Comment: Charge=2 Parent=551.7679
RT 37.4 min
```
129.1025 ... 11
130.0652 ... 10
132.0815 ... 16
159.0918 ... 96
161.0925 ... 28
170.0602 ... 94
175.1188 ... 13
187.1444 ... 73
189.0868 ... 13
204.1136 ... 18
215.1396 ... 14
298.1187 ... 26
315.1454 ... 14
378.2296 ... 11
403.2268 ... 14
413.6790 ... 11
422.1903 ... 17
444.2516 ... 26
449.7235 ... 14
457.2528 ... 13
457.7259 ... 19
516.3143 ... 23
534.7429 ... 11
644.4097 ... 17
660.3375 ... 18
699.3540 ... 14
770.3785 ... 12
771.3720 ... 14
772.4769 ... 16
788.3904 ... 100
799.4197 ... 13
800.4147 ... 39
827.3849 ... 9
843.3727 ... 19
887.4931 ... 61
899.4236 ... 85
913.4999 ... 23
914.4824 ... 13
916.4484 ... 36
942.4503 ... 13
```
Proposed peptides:
1. WQQERDVAA, probability 0.99
Modified residues: none | Molecular formula: C47H71N15O16 | Error: +0.8 ppm | Bonds covered: 5 of 8 | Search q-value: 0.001 | Protein match: Transport and Golgi organization protein 1 homolog (MIA3, Q5JRA6) | Taxon: Homo sapiens | Observed mass: 1101.521 Da | Order not shown by the fragments: E4-D6
Identified fragments: 159.0918 = immonium W, 161.0925 = y2, 298.1187 = b2-NH3, 315.1454 = b2, 413.6790 = b6-NH3²⁺, 422.1903 = b6²⁺, 449.7235 = y8-H2O²⁺, 660.3375 = y6, 770.3785 = y7-H2O, 771.3720 = y7-NH3, 788.3904 = y7, 843.3727 = b6, 899.4236 = y8-NH3, 916.4484 = y8, 942.4503 = b7

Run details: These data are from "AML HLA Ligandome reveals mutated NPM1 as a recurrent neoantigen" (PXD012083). Sample organism: Homo sapiens. The study profiles HLA class I and class II (HLA-DR) ligandomes of primary acute myeloid leukemia tumor samples and two AML cell lines to look for endogenous neoantigens from recurrent shared mutations such as NPM1. Thirteen patient PBMC samples were each measured three times with complementary acquisition methods on an Orbitrap Elite, and the cell lines were measured on a Fusion Lumos. Sample details: clinical group: acute myeloid leukemia; extract: HLA-bound peptides (immunoprecipitation). The peptides went into the measurement without being digested by a protease. Frag. method: HCD.